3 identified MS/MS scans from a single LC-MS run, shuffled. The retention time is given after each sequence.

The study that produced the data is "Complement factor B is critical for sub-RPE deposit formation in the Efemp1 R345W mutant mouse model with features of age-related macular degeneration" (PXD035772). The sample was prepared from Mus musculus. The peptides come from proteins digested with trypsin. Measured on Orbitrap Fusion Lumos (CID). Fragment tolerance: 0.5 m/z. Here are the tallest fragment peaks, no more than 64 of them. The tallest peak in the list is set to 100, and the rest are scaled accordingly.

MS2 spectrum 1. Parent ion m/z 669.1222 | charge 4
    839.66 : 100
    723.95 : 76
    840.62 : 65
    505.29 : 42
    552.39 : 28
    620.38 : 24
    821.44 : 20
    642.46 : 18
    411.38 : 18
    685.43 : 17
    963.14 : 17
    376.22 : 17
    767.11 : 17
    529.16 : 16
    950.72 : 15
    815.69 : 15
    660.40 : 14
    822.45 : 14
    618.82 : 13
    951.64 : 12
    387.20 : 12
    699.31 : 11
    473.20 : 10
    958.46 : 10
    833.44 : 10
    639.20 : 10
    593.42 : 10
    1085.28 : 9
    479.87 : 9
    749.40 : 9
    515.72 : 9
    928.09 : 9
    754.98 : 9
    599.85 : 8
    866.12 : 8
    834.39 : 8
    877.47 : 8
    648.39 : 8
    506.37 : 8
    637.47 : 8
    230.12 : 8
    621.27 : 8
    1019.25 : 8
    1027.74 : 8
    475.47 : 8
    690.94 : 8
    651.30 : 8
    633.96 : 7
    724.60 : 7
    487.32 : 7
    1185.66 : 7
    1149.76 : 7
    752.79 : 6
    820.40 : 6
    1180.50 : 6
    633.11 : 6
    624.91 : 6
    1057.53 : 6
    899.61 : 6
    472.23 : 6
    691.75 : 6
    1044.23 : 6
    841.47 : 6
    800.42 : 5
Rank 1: [+229.1629]-K[+229.1629]GEGISPLREEAAGAEDEK[+229.1629] [99%]
Fragment annotation:
376.22 → y1
387.20 → b3²⁺
472.23 → b5²⁺
487.32 → y2-H2O
505.29 → y2
506.37 → y2 iso1
515.72 → b6²⁺
599.85 → b13³⁺
618.82 → b14³⁺
620.38 → y3
621.27 → y3 iso1
639.20 → y10²⁺
642.46 → b15³⁺
699.31 → b9²⁺
723.95 → b17³⁺
749.40 → y4
820.40 → y5
866.12 → y14²⁺
877.47 → y6
963.14 → b15²⁺
1027.74 → b16²⁺
1044.23 → y18²⁺
1085.28 → b17²⁺
1149.76 → b18²⁺
RT: 85.3 min

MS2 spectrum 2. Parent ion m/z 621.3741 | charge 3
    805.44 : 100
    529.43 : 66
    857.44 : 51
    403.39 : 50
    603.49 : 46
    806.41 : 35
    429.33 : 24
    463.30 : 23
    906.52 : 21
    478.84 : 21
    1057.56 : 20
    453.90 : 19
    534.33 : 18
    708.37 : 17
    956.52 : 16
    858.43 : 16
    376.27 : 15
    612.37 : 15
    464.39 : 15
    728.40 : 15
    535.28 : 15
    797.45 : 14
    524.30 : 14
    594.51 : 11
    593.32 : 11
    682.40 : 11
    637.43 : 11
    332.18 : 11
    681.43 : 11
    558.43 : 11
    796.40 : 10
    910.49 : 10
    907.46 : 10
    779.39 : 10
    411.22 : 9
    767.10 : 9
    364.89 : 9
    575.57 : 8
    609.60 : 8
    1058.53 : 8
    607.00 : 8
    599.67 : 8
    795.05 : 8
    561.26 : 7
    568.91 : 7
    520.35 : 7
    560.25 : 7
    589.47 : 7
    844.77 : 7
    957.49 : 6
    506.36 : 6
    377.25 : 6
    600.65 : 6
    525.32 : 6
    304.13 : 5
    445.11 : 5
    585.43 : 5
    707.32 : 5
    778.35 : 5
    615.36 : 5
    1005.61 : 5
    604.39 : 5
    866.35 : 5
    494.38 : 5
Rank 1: [+229.1629]-NLTGLEVTPALLHVR [99%]
Fragment annotation:
403.39 → y7²⁺
411.22 → y3
429.33 → a2 or b6²⁺
453.90 → y8²⁺
478.84 → b7²⁺
494.38 → y9-H2O²⁺
506.36 → y4-H2O
520.35 → b8-H2O²⁺
524.30 → y4
525.32 → y4 iso1
529.43 → b8²⁺
558.43 → b3
568.91 → b9-H2O²⁺
637.43 → y5
708.37 → y6
728.40 → b5
795.05 → b13²⁺
805.44 → y7
806.41 → y7 iso1
857.44 → b6
858.43 → b6 iso1
906.52 → y8
907.46 → y8 iso1
956.52 → b7
957.49 → b7 iso1
1005.61 → y9
1057.56 → b8
1058.53 → b8 iso1
RT: 177.3 min

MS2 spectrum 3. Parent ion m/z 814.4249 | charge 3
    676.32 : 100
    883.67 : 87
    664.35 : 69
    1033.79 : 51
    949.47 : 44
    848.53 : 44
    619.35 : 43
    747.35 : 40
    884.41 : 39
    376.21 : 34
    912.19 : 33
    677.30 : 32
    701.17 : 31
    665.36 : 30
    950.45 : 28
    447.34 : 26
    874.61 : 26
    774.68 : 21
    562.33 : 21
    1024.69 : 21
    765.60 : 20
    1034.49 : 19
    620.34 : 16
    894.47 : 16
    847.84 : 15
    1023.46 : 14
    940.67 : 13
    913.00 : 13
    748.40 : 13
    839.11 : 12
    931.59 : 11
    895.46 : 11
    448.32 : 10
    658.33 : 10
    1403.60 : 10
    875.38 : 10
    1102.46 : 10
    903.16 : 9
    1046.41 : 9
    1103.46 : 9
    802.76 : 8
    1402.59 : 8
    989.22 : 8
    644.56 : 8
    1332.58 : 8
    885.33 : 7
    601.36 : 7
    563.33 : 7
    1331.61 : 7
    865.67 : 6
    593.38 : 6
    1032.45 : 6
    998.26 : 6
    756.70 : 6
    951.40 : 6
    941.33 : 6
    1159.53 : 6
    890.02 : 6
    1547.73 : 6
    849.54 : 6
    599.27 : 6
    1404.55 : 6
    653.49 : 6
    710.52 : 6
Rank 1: [+229.1629]-EFSAPSTPTGTLEFAGGDAK[+229.1629] [99%]
Fragment annotation:
376.21 → y1
447.34 → y2
448.32 → y2 iso1
562.33 → y3
563.33 → y3 iso1
593.38 → b3
601.36 → y4-H2O
619.35 → y4
620.34 → y4 iso1
644.56 → b11-H2O²⁺
653.49 → b11²⁺
658.33 → y5-H2O
664.35 → b4
665.36 → b4 iso1
676.32 → y5
677.30 → y5 iso1
701.17 → b12-H2O²⁺
747.35 → y6
748.40 → y6 iso1
765.60 → b13-H2O²⁺
774.68 → b13²⁺
839.11 → b14-H2O²⁺
847.84 → b14²⁺
874.61 → b15-H2O²⁺
883.67 → b15²⁺
894.47 → y7
895.46 → y7 iso1
903.16 → b16-H2O²⁺
912.19 → b16²⁺
931.59 → b17-H2O²⁺ or b7-H2O
940.67 → b17²⁺
949.47 → b7
950.45 → b7 iso1
998.26 → b18²⁺
1023.46 → y8
1024.69 → b19-H2O²⁺
1033.79 → b19²⁺
1046.41 → b8
1547.73 → b13
RT: 160.5 min